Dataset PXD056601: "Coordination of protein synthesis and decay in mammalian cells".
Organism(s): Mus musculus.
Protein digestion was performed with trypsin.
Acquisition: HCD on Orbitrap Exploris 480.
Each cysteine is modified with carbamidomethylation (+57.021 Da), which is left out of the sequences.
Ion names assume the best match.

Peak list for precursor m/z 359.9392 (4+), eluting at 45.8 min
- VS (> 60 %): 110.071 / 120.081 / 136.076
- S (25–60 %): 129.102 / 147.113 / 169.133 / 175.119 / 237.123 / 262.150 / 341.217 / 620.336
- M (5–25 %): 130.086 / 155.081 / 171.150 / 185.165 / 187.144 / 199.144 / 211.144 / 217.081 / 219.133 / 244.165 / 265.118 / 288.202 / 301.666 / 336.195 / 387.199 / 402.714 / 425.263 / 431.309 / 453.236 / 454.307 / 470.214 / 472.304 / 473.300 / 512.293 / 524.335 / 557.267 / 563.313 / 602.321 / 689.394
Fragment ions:
* 147.113 = y1 +K
* 431.309 = y3 +KR
* 689.394 = y5 +EE
* 402.714 = y6 2+ +D
* 453.236 = y7 2+ +T
* 199.144 = b2 +VV
* 129.102 = y1-H2O
* 130.086 = y1-NH3
* 336.195 = y5-H2O 2+
* 171.150 = a2
* 120.081 = imm F
What it could be:
#1 VVEGFTDEEKRK [0.99]
Monoisotopic mass: 1435.7307 Da
Measured neutral mass: 1435.728 Da
Stretches of unproven order: E3-F5, K10-R11